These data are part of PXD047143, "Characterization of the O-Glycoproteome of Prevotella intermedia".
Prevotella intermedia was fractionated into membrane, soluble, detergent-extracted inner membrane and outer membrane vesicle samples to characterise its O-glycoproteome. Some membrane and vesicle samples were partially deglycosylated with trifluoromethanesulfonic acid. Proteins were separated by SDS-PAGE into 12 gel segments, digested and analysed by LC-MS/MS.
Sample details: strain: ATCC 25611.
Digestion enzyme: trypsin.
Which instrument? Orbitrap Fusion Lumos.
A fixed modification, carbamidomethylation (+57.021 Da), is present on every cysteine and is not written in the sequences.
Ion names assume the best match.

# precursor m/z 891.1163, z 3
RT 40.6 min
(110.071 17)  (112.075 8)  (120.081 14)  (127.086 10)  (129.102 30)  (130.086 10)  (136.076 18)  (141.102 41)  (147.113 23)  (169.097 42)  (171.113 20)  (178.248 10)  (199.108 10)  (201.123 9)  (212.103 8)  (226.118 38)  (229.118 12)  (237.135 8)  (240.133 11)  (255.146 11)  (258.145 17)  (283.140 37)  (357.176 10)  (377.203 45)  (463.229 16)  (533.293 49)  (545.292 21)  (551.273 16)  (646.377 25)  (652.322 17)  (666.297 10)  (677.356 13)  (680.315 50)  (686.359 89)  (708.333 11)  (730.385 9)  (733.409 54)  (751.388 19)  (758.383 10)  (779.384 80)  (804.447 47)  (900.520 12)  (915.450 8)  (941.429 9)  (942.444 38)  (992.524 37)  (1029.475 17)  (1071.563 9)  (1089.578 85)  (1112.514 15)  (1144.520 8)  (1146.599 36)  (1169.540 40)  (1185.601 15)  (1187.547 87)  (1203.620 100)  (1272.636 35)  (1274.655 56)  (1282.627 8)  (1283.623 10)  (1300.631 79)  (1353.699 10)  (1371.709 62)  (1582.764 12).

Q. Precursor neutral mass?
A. The neutral mass is 2670.327 Da, from (m/z − 1.00728) × 3.

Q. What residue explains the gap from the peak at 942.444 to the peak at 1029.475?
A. That is a gap of 87.031, so it matches serine (S) (residue mass 87.032).

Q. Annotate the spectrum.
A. immonium H at 110.071 | y1-H2O at 129.102 | y1-NH3 at 130.086 | immonium Y at 136.076 | int. PA-CO at 141.102 | y1 at 147.113 | int. PA at 169.097 | int. GL at 171.113 | int. PT at 199.108 | a2 at 201.123 | int. GGP at 212.103 | int. PAG at 226.118 | b2 at 229.118 | int. HV at 237.135 | y2-H2O at 258.145 | int. PAGG at 283.140 | b4 at 357.176 | y3 at 377.203 | y4 at 533.293 | y10²⁺ at 545.292 | y5 at 646.377 | a6 at 652.322 | y14-H2O²⁺ at 677.356 | b6 at 680.315 | y14²⁺ at 686.359 | y6 at 733.409 | a7 at 751.388 | b7 at 779.384 | y7 at 804.447 | b8 at 942.444 | y9 at 992.524 | b9 at 1029.475 | y10-H2O at 1071.563 | y10 at 1089.578 | b10-H2O at 1112.514 | y11 at 1146.599 | b11-H2O at 1169.540 | y12-H2O at 1185.601 | b11 at 1187.547 | y12 at 1203.620 | a12 at 1272.636 | y13 at 1274.655 | b12-H2O at 1282.627 | b12-H2O 13C at 1283.623 | b12 at 1300.631 | y14-H2O at 1353.699 | y14 at 1371.709 | b16 at 1582.764

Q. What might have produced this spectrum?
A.
* IDAGWHVYSTGLPAGGPTSASIK[+27.9949]TEK: 90%

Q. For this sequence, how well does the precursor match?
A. The calculated m/z comes out at 891.1169, for an error of -0.7 ppm.

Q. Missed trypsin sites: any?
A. None were missed.

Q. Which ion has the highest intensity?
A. The peak at m/z 1203.620 comes from y12, that is, the last 12 residues (GGPTSASIKTEK), charge 1+.

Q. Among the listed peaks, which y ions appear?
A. y1, y3, y4, y5, y6, y7, y9, y10, y11, y12, y13 and y14.